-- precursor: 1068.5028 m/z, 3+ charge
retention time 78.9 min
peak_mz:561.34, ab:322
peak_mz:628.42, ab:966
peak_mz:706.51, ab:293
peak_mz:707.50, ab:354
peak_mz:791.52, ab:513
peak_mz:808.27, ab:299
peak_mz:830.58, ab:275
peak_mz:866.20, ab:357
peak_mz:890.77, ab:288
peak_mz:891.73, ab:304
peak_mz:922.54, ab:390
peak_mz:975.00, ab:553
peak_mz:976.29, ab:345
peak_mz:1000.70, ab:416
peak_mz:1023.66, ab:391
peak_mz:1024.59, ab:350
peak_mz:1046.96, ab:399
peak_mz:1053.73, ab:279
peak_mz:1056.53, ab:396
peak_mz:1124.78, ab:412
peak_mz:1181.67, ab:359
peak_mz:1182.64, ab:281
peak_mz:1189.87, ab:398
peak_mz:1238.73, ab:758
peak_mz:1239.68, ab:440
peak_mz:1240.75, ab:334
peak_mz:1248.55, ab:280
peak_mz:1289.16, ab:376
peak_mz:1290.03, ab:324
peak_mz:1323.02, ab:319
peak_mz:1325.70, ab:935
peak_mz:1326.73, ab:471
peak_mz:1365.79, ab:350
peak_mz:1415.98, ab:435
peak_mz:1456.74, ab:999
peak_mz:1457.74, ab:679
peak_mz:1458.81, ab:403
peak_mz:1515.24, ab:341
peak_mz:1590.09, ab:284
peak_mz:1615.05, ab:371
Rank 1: [Carbamidomethyl]-C[Carbamidomethyl]DIDIRKDLYANNVMSGGTTMYPGIADR, toss-up / C[Carbamidomethyl]DID[Carbamidomethyl]IRKDLYANNVMSGGTTMYPGIADR, long shot / C[Carbamidomethyl]D[Carbamidomethyl]IDIRKDLYANNVMSGGTTMYPGIADR, long shot
The fragments leave the site open.
Fragment assignments (top candidate): b4 = 561.34, y6 = 628.42, y7 = 791.52, b6 = 830.58, y8 = 922.54, y9 = 1023.66, b8-NH3 = 1056.53, y10 = 1124.78, y11 = 1181.67, y11 isotope = 1182.64, y12 = 1238.73, y12 isotope = 1239.68, y13 = 1325.70, y13 isotope = 1326.73, b24 2+ = 1365.79, y14 = 1456.74, b27 2+ = 1515.24

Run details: Taxon: Mus musculus. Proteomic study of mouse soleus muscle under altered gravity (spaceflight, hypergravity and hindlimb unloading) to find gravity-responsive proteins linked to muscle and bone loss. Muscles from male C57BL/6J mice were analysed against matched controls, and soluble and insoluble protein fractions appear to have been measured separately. The sample: strain: C57BL/6J; material: soleus muscle; treatment: hypergravity. The enzyme used for digestion was trypsin. Source instrument: LTQ Orbitrap Elite. Fragment masses are of low resolution, good to about 0.5 m/z.